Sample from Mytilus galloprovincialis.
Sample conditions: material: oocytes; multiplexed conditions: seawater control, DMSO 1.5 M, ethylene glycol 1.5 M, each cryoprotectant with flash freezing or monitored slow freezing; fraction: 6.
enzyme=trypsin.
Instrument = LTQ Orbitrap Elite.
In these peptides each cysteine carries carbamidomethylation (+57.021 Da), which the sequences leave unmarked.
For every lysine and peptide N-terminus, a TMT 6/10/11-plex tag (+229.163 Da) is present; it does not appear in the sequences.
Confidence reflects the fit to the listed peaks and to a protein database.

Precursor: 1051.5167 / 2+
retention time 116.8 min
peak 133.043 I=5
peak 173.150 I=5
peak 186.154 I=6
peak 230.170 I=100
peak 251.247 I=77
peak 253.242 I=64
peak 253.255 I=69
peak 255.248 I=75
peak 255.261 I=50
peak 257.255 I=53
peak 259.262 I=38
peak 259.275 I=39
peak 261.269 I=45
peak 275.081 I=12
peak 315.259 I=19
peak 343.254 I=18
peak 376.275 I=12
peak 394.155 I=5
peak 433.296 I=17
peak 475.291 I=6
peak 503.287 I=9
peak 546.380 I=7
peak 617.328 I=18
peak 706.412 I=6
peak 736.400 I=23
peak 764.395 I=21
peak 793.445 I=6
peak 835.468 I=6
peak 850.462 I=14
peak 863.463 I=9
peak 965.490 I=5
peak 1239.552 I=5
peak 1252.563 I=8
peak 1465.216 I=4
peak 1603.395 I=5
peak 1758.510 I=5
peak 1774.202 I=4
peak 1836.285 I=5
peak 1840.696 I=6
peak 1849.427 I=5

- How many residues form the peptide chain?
  15 residues in total.

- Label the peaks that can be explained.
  {"376.275": "y1", "433.296": "y2", "546.380": "y3", "706.412": "y4", "793.445": "y5", "850.462": "y6", "965.490": "y7", "1239.552": "y9", "343.254": "b1", "503.287": "b2", "617.328": "b4", "764.395": "b5", "863.463": "b6", "1252.563": "b9", "315.259": "a1", "475.291": "a2", "736.400": "a5", "835.468": "a6", "275.081": "int. CGG", "133.043": "imm C(cam)", "230.170": "cleaved tag"}

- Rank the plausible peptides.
  ICGGFVCNDGSCIGK
Reliability: almost certain, 99%

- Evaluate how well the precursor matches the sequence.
  The computed m/z is 1051.5153; the error is therefore +1.3 ppm.

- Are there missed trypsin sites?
  None.

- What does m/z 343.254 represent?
  The peak at m/z 343.254 comes from b1, that is, the first residue (I), charge 1+.